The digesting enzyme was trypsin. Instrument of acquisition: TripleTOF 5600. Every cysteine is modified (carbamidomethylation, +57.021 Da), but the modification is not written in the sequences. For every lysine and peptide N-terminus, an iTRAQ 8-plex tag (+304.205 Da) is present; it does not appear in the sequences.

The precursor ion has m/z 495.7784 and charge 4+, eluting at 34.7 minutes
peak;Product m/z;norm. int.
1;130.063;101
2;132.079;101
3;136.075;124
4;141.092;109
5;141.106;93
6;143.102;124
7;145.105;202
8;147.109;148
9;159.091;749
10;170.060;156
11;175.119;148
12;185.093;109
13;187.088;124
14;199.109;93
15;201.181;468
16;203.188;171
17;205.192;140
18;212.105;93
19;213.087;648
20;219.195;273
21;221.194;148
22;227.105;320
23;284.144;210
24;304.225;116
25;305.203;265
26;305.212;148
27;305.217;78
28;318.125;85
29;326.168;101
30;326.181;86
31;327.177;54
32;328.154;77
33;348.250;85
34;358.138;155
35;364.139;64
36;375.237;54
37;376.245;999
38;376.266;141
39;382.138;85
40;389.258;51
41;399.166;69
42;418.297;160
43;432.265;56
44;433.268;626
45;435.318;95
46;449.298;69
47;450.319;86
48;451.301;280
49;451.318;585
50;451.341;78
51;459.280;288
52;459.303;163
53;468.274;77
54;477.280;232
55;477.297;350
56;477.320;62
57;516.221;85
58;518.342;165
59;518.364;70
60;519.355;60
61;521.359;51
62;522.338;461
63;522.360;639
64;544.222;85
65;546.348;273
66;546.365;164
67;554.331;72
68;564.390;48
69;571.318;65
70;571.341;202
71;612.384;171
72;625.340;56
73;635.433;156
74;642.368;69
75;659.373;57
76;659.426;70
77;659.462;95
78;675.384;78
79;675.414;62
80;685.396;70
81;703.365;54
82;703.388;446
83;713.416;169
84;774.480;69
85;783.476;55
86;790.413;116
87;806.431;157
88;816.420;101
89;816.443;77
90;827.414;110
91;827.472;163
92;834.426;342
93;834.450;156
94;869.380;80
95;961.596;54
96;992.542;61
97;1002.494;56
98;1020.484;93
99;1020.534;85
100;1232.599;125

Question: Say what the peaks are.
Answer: 451.32 is y1, 522.36 is y2, 635.43 is y3, 376.25 is b1, 477.30 is b2, 703.39 is b4, 834.43 is b5, 1232.60 is b8, 459.28 is b2-H2O, 685.40 is b4-H2O, 816.42 is b5-H2O, 1002.49 is b6-H2O, 348.25 is a1, 449.30 is a2, 546.35 is a3, 806.43 is a5, 326.17 is int. PDL, 399.17 is int. WPD, 544.22 is int. PEMW, 159.09 is W immonium, 305.21 is intact tag

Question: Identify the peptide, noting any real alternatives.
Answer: ATPEMWPDLIAK - secure

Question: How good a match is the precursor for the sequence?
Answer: Using the theoretical m/z of 495.7826, one obtains an error of -8.4 ppm.